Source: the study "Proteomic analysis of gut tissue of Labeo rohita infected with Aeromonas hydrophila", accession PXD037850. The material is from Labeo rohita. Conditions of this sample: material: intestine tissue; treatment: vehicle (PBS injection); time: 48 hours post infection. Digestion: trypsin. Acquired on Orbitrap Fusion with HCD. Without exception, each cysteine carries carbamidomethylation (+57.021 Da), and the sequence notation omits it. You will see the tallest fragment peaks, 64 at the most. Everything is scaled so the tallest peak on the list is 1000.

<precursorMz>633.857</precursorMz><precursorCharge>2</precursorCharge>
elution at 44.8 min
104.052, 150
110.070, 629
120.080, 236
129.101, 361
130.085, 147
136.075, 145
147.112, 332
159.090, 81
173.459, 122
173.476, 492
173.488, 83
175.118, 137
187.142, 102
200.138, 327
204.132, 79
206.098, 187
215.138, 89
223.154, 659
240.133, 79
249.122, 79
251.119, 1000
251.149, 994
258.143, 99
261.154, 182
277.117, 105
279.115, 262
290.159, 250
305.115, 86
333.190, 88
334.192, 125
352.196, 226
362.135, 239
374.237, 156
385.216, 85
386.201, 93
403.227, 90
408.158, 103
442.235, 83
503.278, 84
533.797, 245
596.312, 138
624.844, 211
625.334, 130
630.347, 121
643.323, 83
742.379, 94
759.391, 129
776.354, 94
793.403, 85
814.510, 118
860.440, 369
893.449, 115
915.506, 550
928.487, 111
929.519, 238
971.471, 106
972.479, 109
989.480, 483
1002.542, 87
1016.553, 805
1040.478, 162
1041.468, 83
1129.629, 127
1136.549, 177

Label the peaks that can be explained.
y1 (147.11), y2 (204.13), y3 (261.15), y4 (374.24), y5 (503.28), y9 (915.51), y10 (1016.55), y11 (1129.63), b2 (251.15), b3 (352.20), y1-H2O (129.10), y1-NH3 (130.09), a2 (223.15), precursor-H2O 2+ (624.84), precursor-NH3 2+ (625.33), imm. H (110.07)

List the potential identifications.
HLTPTTLELGGK (99%)
Looks chimeric with: MFETENLQQK, 2+, precursor 634.30. Ions: b2 (279.12), y3 (403.23), b3 (408.16), y6 (759.39), y7 (860.44), y8 (989.48), y9 (1136.55)